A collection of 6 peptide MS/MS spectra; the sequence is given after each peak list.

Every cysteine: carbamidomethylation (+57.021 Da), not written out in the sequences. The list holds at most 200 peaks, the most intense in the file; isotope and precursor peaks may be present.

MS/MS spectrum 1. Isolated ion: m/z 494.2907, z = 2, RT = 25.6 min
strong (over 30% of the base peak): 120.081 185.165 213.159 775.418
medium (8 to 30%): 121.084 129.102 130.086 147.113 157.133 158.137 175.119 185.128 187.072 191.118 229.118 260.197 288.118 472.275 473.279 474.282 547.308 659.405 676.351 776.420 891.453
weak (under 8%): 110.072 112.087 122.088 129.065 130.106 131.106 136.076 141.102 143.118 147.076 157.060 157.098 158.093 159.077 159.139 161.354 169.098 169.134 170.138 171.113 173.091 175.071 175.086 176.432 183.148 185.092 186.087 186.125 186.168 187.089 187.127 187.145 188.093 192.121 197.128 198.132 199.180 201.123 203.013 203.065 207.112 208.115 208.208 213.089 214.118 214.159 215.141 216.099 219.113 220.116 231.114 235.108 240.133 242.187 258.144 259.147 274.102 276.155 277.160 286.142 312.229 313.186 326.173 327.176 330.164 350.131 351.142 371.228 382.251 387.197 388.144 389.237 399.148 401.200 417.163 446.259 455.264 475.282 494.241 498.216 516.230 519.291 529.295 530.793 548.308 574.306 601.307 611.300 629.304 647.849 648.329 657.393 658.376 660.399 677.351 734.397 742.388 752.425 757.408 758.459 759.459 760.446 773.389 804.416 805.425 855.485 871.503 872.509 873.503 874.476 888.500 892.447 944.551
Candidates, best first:
- VIVETGELK [99%]
Neutral mass: 986.567 Da
Peak annotations: 147.113 = y(1) | 260.197 = y(2) | 389.237 = y(3) | 446.259 = y(4) | 547.308 = y(5) | 676.351 = y(6) | 775.418 = y(7) | 888.500 = y(8) | 213.159 = b(2) | 312.229 = b(3) | 129.102 = y(1)-18 | 130.086 = y(1)-17 | 242.187 = y(2)-18 | 371.228 = y(3)-18 | 529.295 = y(5)-18 | 330.164 = y(6)-17^2 | 757.408 = y(7)-18 | 185.165 = a(2) | 159.077 = internal-TG | 187.072 = internal-GE | 201.123 = internal-VE-28 | 229.118 = internal-VE | 288.118 = internal-ETG | 401.200 = internal-TGEL | 417.163 = internal-ETGE | 130.106 = y(1)-18 13C | 186.168 = a(2) 13C | 548.308 = y(5) 13C | 677.351 = y(6) 13C | 776.420 = y(7) 13C

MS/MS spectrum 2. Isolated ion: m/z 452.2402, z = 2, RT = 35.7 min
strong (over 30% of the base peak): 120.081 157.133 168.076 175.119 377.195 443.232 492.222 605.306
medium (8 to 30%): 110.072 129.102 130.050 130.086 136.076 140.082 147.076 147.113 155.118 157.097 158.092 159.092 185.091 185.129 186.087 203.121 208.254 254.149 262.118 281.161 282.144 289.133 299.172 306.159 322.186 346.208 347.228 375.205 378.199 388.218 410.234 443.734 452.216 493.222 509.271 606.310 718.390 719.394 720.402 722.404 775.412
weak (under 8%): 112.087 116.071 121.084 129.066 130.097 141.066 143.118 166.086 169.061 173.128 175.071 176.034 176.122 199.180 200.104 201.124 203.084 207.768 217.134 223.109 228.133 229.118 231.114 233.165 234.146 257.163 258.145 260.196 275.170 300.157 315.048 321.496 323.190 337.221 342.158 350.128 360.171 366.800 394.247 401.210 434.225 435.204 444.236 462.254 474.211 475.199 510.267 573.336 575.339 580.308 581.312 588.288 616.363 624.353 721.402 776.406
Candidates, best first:
- QGLLDAMR [99%]
Neutral mass: 902.466 Da
Peak annotations: 175.119 = y(1) | 306.159 = y(2) | 377.195 = y(3) | 492.222 = y(4) | 605.306 = y(5) | 718.390 = y(6) | 775.412 = y(7) | 186.087 = b(2) | 299.172 = b(3) | 289.133 = y(2)-17 | 360.171 = y(3)-17 | 474.211 = y(4)-18 | 475.199 = y(4)-17 | 168.076 = b(2)-18 | 169.061 = b(2)-17 | 281.161 = b(3)-18 | 282.144 = b(3)-17 | 394.247 = b(4)-18 | 509.271 = b(5)-18 | 580.308 = b(6)-18 | 158.092 = a(2) | 443.232 = prec-18^2 | 201.124 = internal-LD-28 | 203.084 = internal-AM | 229.118 = internal-LD | 300.157 = internal-LDA | 112.087 = R-17 immonium | 176.122 = y(1) 13C | 378.199 = y(3) 13C | 443.734 = prec-18^2 13C | 444.236 = prec-18^2 13C2 | 493.222 = y(4) 13C | 581.312 = b(6)-18 13C | 606.310 = y(5) 13C | 719.394 = y(6) 13C

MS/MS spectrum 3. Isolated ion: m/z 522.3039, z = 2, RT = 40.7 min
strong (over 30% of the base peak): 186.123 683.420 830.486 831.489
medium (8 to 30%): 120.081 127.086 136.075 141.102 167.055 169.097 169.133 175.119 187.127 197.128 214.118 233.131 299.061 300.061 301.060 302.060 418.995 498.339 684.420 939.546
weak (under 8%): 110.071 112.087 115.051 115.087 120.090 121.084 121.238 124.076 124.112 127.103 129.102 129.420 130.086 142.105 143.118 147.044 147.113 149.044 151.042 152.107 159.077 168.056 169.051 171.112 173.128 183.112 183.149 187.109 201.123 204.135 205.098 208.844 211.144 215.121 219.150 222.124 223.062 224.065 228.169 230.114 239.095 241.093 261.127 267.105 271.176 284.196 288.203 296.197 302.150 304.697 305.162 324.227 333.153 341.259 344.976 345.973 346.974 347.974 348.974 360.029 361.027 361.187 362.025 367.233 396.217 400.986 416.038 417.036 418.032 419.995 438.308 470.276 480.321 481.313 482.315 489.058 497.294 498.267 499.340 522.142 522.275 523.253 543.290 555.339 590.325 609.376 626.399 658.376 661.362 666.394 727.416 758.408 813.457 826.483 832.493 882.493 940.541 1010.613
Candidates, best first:
- NVFGQPLLR [99%]
Neutral mass: 1042.593 Da
Peak annotations: 175.119 = y(1) | 288.203 = y(2) | 498.339 = y(4) | 626.399 = y(5) | 683.420 = y(6) | 830.486 = y(7) | 214.118 = b(2) | 361.187 = b(3) | 271.176 = y(2)-17 | 481.313 = y(4)-17 | 609.376 = y(5)-17 | 666.394 = y(6)-17 | 813.457 = y(7)-17 | 186.123 = a(2) | 183.149 = internal-PL-28 | 205.098 = internal-FG | 211.144 = internal-PL | 324.227 = internal-PLL | 333.153 = internal-FGQ | 112.087 = R-17 immonium | 120.081 = F immonium | 121.084 = F immonium 13C | 187.127 = a(2) 13C | 215.121 = b(2) 13C | 482.315 = y(4)-17 13C | 499.340 = y(4) 13C | 684.420 = y(6) 13C | 831.489 = y(7) 13C | 832.493 = y(7) 13C2

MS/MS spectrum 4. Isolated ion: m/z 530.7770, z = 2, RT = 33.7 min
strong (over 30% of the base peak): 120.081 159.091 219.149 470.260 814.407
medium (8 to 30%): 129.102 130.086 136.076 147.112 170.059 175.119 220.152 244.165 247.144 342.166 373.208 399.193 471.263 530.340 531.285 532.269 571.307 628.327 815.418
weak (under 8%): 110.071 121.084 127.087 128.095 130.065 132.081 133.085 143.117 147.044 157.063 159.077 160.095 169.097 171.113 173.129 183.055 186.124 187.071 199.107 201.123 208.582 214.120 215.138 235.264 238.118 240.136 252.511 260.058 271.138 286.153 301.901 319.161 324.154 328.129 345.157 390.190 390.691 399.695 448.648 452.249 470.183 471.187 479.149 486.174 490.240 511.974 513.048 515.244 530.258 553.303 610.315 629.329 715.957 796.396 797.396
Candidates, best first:
- FVWGTPPEK [99%]
Neutral mass: 1059.539 Da
Peak annotations: 147.112 = y(1) | 373.208 = y(3) | 470.260 = y(4) | 571.307 = y(5) | 286.153 = y(5)^2 | 628.327 = y(6) | 814.407 = y(7) | 247.144 = b(2) | 490.240 = b(4) | 129.102 = y(1)-18 | 130.086 = y(1)-17 | 452.249 = y(4)-18 | 553.303 = y(5)-18 | 610.315 = y(6)-18 | 796.396 = y(7)-18 | 399.193 = y(7)-17^2 | 219.149 = a(2) | 159.077 = internal-GT | 171.113 = internal-TP-28 | 199.107 = internal-TP | 324.154 = internal-PPE | 345.157 = internal-WGT | 120.081 = F immonium | 159.091 = W immonium | 121.084 = F immonium 13C | 160.095 = W immonium 13C | 220.152 = a(2) 13C | 399.695 = y(7)-17^2 13C | 471.263 = y(4) 13C | 629.329 = y(6) 13C | 797.396 = y(7)-18 13C | 815.418 = y(7) 13C

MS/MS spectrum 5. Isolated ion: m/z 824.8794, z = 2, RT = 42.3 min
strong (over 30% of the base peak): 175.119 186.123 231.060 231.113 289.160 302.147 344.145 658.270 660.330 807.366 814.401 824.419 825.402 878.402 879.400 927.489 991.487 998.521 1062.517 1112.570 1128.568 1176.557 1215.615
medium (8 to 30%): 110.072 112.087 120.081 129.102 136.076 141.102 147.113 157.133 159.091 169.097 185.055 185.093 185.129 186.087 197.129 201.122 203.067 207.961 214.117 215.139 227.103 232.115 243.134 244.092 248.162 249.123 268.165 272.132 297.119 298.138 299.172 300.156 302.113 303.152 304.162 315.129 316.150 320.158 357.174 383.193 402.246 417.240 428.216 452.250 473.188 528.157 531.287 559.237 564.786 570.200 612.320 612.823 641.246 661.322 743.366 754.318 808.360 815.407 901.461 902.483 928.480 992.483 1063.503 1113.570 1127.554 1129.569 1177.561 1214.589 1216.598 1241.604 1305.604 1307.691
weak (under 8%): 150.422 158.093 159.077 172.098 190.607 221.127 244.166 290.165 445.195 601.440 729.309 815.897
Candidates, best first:
- DDIENALAM[Oxidation]ENLER [99%]
Neutral mass: 1647.744 Da
Peak annotations: 175.119 = y(1) | 304.162 = y(2) | 417.240 = y(3) | 531.287 = y(4) | 660.330 = y(5) | 807.366 = y(6) | 878.402 = y(7) | 991.487 = y(8) | 1062.517 = y(9) | 1176.557 = y(10) | 1305.604 = y(11) | 231.060 = b(2) | 344.145 = b(3) | 473.188 = b(4) | 658.270 = b(6) | 158.093 = y(1)-17 | 743.366 = y(6)-64 | 814.401 = y(7)-64 | 927.489 = y(8)-64 | 998.521 = y(9)-64 | 1112.570 = y(10)-64 | 1241.604 = y(11)-64 | 570.200 = b(5)-17 | 641.246 = b(6)-17 | 754.318 = b(7)-17 | 203.067 = a(2) | 316.150 = a(3) | 445.195 = a(4) | 297.119 = internal-ENA-18 | 299.172 = internal-NAL | 315.129 = internal-ENA | 357.174 = internal-IEN | 428.216 = internal-IENA | 112.087 = R-17 immonium | 815.407 = y(7)-64 13C | 879.400 = y(7) 13C | 992.483 = y(8) 13C | 1113.570 = y(10)-64 13C | 1177.561 = y(10) 13C

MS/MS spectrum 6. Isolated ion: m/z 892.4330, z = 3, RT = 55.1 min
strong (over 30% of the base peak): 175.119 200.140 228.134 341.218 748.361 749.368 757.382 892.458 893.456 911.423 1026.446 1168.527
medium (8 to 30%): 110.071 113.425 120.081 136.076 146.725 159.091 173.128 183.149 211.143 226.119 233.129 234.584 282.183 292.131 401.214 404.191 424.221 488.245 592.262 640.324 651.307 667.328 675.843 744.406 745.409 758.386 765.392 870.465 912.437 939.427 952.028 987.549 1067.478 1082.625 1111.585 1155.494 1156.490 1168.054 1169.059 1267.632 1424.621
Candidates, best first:
- NLLPPTQWGSNAQLEDYPYSPER [90%]
Neutral mass: 2674.277 Da
Peak annotations: 175.119 = y(1) | 401.214 = y(3) | 488.245 = y(4) | 651.307 = y(5) | 748.361 = y(6) | 911.423 = y(7) | 1026.446 = y(8) | 1155.494 = y(9) | 228.134 = b(2) | 341.218 = b(3) | 200.140 = a(2) | 183.149 = internal-LP-28 | 211.143 = internal-LP | 424.221 = internal-PPTQ | 136.076 = Y immonium | 159.091 = W immonium | 749.368 = y(6) 13C | 1156.490 = y(9) 13C

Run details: Peptides were generated by digestion with trypsin. Setup: Q Exactive, HCD.